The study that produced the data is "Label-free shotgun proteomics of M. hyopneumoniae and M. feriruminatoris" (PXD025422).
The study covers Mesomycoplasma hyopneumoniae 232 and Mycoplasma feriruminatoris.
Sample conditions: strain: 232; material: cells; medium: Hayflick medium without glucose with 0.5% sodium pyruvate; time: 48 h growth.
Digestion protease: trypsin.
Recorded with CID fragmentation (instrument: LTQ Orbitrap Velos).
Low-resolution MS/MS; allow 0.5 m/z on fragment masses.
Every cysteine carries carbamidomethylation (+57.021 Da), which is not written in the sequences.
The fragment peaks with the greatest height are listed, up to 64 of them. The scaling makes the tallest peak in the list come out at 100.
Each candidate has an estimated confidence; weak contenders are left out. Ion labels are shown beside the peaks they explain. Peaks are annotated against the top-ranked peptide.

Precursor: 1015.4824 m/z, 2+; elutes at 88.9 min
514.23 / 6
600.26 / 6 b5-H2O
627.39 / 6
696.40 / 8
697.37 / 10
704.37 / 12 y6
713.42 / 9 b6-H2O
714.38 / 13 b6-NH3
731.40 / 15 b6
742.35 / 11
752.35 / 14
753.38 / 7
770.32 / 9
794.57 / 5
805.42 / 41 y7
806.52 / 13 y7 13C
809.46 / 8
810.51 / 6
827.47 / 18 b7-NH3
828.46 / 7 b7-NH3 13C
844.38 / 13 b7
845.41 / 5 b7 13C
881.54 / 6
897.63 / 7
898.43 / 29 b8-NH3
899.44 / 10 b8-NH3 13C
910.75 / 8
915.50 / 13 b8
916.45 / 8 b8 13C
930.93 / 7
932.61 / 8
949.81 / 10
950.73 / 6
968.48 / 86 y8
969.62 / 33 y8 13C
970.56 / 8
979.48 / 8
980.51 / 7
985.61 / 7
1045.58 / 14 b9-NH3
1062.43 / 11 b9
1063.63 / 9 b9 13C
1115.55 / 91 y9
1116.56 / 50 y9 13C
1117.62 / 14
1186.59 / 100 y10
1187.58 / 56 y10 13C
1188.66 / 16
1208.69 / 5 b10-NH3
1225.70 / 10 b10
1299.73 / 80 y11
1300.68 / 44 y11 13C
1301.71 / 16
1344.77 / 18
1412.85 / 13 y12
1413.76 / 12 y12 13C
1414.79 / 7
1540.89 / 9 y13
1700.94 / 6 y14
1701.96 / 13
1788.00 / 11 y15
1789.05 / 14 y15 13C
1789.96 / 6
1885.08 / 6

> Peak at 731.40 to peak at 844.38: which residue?
The residue mass of leucine or isoleucine (L/I) is 113.08, which matches the gap of 112.98.

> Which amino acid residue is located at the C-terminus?
Residue: lysine (K).

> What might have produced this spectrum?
{"NQSCQILAFYTDEAEIK": "firm"}

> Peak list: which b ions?
b6, b7, b8, b9 and b10.

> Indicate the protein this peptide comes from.
Inhibitor of apoptosis-promoting Bax1 (mhp621, Q5ZZT6, Mesomycoplasma hyopneumoniae), residues 217 to 233.